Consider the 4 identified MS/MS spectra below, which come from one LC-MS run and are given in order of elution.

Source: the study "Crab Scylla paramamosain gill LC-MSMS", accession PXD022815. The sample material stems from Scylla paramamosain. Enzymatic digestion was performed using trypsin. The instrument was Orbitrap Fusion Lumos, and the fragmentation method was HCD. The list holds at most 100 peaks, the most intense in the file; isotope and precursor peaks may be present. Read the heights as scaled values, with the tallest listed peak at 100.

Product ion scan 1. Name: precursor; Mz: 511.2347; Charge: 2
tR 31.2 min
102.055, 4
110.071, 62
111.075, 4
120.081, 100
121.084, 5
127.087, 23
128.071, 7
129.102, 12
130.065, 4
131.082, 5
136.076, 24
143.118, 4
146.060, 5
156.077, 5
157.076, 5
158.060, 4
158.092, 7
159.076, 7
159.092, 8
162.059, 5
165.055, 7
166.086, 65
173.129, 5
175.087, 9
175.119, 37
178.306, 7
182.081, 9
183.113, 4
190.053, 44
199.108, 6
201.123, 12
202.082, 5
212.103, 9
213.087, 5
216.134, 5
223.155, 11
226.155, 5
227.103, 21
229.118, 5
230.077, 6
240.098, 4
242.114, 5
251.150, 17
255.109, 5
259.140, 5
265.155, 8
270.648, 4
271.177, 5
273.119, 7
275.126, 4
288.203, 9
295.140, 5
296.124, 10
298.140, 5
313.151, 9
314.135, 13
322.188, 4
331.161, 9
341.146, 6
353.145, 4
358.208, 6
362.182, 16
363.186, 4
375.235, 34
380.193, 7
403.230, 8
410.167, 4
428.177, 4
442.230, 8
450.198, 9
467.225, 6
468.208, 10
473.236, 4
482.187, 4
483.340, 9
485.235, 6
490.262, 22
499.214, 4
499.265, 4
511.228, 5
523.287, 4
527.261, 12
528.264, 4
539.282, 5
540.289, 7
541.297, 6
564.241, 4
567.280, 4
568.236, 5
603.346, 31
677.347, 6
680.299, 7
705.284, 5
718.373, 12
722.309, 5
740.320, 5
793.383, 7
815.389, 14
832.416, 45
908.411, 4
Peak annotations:
158.092	y1-NH3+
162.059	a1+
175.119	y1+
190.053	b1+
240.098	b2-CH4SO+
271.177	y2-NH3+
288.203	y2+
358.208	y3-NH3+
375.235	y3+
468.208	b4-CH4SO+
473.236	y4-NH3+
490.262	y4+
603.346	y5+
718.373	y6+
815.389	y7-NH3+
832.416	y7+
First choice: [Acetyl]-M[Oxidation]NDLDSLR - confident, 99%
Elemental formula: C40H68N12O17S
Monoisotopic mass: 1020.4546 Da
Intensity explained: 27%
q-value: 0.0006
Measured neutral mass: 1020.455 Da

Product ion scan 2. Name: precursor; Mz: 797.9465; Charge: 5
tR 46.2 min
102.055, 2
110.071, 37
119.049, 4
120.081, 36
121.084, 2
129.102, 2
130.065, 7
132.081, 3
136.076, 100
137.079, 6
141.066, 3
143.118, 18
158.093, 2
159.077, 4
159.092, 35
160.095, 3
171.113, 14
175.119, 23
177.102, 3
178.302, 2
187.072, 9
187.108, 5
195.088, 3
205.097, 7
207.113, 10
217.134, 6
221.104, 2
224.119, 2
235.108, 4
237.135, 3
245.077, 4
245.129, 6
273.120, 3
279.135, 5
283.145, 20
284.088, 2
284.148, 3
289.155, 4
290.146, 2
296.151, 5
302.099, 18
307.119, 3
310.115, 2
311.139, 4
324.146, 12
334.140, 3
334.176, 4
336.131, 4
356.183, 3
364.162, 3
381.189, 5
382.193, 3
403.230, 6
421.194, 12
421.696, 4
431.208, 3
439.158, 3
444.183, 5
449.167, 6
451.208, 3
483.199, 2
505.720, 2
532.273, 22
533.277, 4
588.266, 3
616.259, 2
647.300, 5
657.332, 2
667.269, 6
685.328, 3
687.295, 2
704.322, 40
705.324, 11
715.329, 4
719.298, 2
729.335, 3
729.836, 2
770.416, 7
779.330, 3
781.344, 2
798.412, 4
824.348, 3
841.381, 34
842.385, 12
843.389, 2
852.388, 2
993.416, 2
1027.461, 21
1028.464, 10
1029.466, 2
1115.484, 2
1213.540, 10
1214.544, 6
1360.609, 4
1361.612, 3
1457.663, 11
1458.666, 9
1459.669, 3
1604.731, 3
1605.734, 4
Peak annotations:
102.055	imm. E
110.071	imm. H
120.081	imm. F
121.084	imm. F isotope
136.076	imm. Y
137.079	imm. Y isotope
143.118	a2+
158.093	y1-NH3+
159.077	internal GE-CO
159.092	imm. W
160.095	imm. W isotope
171.113	b2+
175.119	y1+
177.102	internal FG-CO
187.072	internal GE
195.088	internal HG
205.097	internal FG
207.113	internal AY-CO
217.134	internal FP-CO
235.108	internal AY
237.135	internal HV
245.077	internal ED
245.129	internal FP
273.120	y2-NH3+
283.145	internal YF-CO
284.088	internal GED-H2O
284.148	internal YF-CO isotope
290.146	y2+
296.151	internal HW-CO
302.099	internal GED
310.115	internal HGD
311.139	internal YF
324.146	internal HW
334.140	internal FGE
334.176	b3+
403.230	y3+
421.194	y7++
421.696	y7++ isotope
431.208	internal PFW
439.158	internal HGDE
449.167	internal FGED
505.720	y8-NH3++
532.273	y4+
533.277	y4+ isotope
647.300	y5+
687.295	y6-NH3+
704.322	y6+
705.324	y6+ isotope
729.335	y11++
729.836	y11++ isotope
824.348	y7-NH3+
841.381	y7+
842.385	y7+ isotope
843.389	y7+ 2nd isotope
993.416	y15-H2O++
1027.461	y8+
1028.464	y8+ isotope
1029.466	y8+ 2nd isotope
1213.540	y9+
1214.544	y9+ isotope
1360.609	y10+
1361.612	y10+ isotope
1457.663	y11+
1458.666	y11+ isotope
1459.669	y11+ 2nd isotope
1604.731	y12+
1605.734	y12+ isotope
First choice: VAYFGEDVGM[Oxidation]NSHHVHWHM[Oxidation]DFPFWWHGDEIDR - probable, 90%
Elemental formula: C183H237N49O50S2
Monoisotopic mass: 3984.6950 Da
Intensity explained: 86%
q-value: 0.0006
Protein's organism: Scylla paramamosain
Measured neutral mass: 3984.696 Da

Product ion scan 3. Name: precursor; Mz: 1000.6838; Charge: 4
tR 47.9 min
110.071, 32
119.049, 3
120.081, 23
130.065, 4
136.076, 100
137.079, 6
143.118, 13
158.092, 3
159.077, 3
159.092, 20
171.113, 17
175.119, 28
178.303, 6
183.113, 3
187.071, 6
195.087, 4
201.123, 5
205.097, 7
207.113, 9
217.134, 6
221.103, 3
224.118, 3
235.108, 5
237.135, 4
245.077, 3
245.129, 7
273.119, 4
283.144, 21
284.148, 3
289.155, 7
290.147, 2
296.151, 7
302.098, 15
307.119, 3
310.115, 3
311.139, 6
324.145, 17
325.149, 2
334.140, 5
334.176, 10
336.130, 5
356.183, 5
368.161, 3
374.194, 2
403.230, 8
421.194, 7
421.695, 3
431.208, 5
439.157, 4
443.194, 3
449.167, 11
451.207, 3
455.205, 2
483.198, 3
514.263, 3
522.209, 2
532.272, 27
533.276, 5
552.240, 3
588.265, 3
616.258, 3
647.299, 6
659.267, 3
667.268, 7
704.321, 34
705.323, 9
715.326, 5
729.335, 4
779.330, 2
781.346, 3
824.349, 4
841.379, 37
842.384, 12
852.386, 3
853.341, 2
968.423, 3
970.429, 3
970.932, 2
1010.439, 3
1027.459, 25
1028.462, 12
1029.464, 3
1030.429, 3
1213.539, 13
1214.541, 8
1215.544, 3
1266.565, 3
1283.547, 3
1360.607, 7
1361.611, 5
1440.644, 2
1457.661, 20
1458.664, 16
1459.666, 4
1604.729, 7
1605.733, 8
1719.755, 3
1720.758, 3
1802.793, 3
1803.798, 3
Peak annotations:
110.071	imm. H
120.081	imm. F
136.076	imm. Y
137.079	imm. Y isotope
143.118	a2+
158.092	y1-NH3+
159.077	internal GE-CO
159.092	imm. W
171.113	b2+
175.119	y1+
187.071	internal GE
195.087	internal HG
205.097	internal FG
207.113	internal AY-CO
217.134	internal FP-CO
235.108	internal AY
237.135	internal HV
245.077	internal ED
245.129	internal FP
273.119	y2-NH3+
283.144	internal YF-CO
284.148	internal YF-CO isotope
290.147	y2+
296.151	internal HW-CO
302.098	internal GED
310.115	internal HGD
311.139	internal YF
324.145	internal HW
325.149	internal HW isotope
334.140	internal FGE
334.176	b3+
368.161	internal YFG
374.194	internal HHV
403.230	y3+
421.194	y7++
421.695	y7++ isotope
431.208	internal PFW
439.157	internal HGDE
449.167	internal FGED
514.263	y4-H2O+
532.272	y4+
533.276	y4+ isotope
647.299	y5+
704.321	y6+
705.323	y6+ isotope
729.335	y11++
779.330	b14-NH3++
824.349	y7-NH3+
841.379	y7+
842.384	y7+ isotope
1010.439	y8-NH3+
1027.459	y8+
1028.462	y8+ isotope
1029.464	y8+ 2nd isotope
1360.607	y10+
1361.611	y10+ isotope
1440.644	y11-NH3+
1457.661	y11+
1458.664	y11+ isotope
1459.666	y11+ 2nd isotope
1604.729	y12+
1605.733	y12+ isotope
1719.755	y13+
1720.758	y13+ isotope
1802.793	y14-CH4SO+
1803.798	y14-CH4SO+ isotope
First choice: VAYFGEDIGM[Oxidation]NSHHVHWHM[Oxidation]DFPFWWHGDEIDR - confident, 98%
Elemental formula: C184H239N49O50S2
Monoisotopic mass: 3998.7107 Da
Intensity explained: 84%
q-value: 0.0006
Measured neutral mass: 3998.706 Da

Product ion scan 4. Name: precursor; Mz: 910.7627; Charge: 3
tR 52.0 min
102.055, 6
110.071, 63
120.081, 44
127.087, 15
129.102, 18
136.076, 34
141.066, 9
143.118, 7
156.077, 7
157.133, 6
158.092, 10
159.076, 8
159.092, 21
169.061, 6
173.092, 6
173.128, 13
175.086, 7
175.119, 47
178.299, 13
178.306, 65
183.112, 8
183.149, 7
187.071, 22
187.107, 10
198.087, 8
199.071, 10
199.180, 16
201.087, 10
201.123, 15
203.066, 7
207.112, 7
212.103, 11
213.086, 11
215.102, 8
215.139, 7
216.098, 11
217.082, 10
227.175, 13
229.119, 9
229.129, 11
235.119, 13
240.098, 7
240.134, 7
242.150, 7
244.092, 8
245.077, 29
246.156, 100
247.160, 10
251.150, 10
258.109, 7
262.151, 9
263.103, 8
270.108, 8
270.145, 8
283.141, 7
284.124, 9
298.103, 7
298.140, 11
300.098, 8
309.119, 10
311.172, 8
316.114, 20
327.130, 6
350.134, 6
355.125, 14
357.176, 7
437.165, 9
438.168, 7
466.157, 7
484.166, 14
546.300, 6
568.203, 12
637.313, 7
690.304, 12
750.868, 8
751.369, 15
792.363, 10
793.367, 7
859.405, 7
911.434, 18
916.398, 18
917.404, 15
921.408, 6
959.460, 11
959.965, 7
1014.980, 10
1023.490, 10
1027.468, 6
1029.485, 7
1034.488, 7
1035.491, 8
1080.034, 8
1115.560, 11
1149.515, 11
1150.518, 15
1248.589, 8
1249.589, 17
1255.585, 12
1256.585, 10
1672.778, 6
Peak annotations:
102.055	a1+
158.092	y1-NH3+
159.076	a2+
169.061	b2-H2O+
175.119	y1+
187.071	b2+
229.129	y2-NH3+
240.098	b3-H2O+
244.092	internal GAD
246.156	y2+
247.160	y2+ isotope
258.109	b3+
298.103	internal ADE-H2O
298.140	internal PEA
316.114	internal ADE
355.125	b4-H2O+
484.166	b5-H2O+
690.304	y6+
750.868	y13++
916.398	y8+
917.404	y8+ isotope
1029.485	y9+
1255.585	y11-NH3+
1256.585	y11-NH3+ isotope
First choice: EGADEAIQSITDVESRLPEAEEDAR - probable, 90%
Elemental formula: C111H180N32O48
Monoisotopic mass: 2729.2628 Da
Intensity explained: 30%
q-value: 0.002
Protein's organism: Scylla paramamosain
Measured neutral mass: 2729.266 Da